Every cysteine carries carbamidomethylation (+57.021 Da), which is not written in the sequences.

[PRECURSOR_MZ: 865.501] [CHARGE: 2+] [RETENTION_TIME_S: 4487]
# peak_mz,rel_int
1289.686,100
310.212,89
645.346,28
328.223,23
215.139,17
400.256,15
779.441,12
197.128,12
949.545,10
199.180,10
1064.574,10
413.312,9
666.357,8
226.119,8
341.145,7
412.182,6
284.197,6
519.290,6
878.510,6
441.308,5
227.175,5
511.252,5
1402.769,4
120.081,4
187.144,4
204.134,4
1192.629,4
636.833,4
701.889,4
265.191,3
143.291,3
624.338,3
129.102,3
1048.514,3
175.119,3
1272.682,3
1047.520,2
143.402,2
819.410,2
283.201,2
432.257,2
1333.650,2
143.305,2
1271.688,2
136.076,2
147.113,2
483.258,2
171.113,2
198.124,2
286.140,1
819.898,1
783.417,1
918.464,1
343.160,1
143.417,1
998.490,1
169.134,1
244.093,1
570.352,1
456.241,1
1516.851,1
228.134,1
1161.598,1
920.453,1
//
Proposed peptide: LTIIPQDAVLFSGSLR
How sure: fairly high
Modified residues: none
Share of listed intensity explained: 86%
Backbone bonds with an ion: 12 of 15
Residues the ladder does not order: L1-T2, G13-L15
Interpreted peaks: 120.081 [Imm-F] | 171.113 [internal AV] | 175.119 [y1] | 187.144 [a2] | 197.128 [b2-H2O] | 198.124 [internal PQ-CO] | 199.180 [internal II-CO] | 215.139 [b2] | 226.119 [internal PQ] | 227.175 [internal II] | 244.093 [internal QD] | 284.197 [internal AVL] | 286.140 [internal DAV] | 310.212 [b3-H2O] | 328.223 [b3] | 341.145 [internal PQD] | 412.182 [internal PQDA] | 413.312 [a4] | 432.257 [y4] | 441.308 [b4] | 511.252 [internal PQDAV] | 519.290 [y5] | 624.338 [internal PQDAVL] | 636.833 [y12-NH3 2+] | 645.346 [y12 2+] | 666.357 [y6] | 701.889 [y13 2+] | 779.441 [y7] | 878.510 [y8] | 949.545 [y9] | 1064.574 [y10] | 1192.629 [y11] | 1289.686 [y12] | 1402.769 [y13]

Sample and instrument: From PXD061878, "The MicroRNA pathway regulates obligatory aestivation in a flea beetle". Sample from Psylliodes chrysocephalus. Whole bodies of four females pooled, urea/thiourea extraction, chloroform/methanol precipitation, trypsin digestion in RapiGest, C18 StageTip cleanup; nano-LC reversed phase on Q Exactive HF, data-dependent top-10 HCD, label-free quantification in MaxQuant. Experimental condition: material: whole body, adult females (pool of 4). Enzymatic digestion was performed using trypsin. Fragmentation | HCD.